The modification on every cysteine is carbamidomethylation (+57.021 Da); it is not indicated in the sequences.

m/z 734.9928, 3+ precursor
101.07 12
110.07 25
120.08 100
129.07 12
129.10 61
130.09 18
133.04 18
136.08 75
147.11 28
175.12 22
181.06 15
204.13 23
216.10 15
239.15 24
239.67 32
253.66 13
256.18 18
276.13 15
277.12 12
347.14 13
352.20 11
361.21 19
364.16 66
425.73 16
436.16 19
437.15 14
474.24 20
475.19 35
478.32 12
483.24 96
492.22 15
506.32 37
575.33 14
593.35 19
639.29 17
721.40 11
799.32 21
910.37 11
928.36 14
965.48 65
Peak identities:
  147.11 y_1+
  204.13 y_2+
  364.16 y_3+
  492.22 y_4+
  639.29 y_5+
  799.32 y_6+
  928.36 y_7+
  256.18 b_2+
  506.32 b_4+
  253.66 b_4++
  593.35 b_5+
  721.40 b_6+
  361.21 b_6++
  425.73 b_7++
  965.48 b_8+
  483.24 b_8++
  129.10 y_1-H2O+
  130.09 y_1-NH3+
  347.14 y_3-NH3+
  475.19 y_4-NH3+
  239.15 b_2-NH3+
  120.08 b_2-NH3++
  575.33 b_5-H2O+
  352.20 b_6-H2O++
  474.24 b_8-H2O++
  478.32 a_4+
  216.10 int SQ
  276.13 int FQ
  277.12 int FE
  436.16 int CFQ
  437.15 int FEC
  101.07 imm(Q)
  110.07 imm(H)
  133.04 imm(C(cam))
  136.08 imm(Y)
Call: VRIHSQEDYFECFQCGK - high
Modified residues: only the fixed ones
Formula: C95H139N27O30S2
Calculated monoisotopic mass: 2201.9623 Da
Precursor error: -2.6 ppm
Explained intensity: 92%
Cleavages seen: 13 of 16

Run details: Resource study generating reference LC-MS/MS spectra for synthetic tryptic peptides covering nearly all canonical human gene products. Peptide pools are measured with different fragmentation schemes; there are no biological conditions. Conditions of this sample: run type: standard. Ion dissociation was performed by HCD. Source: synthetic peptides.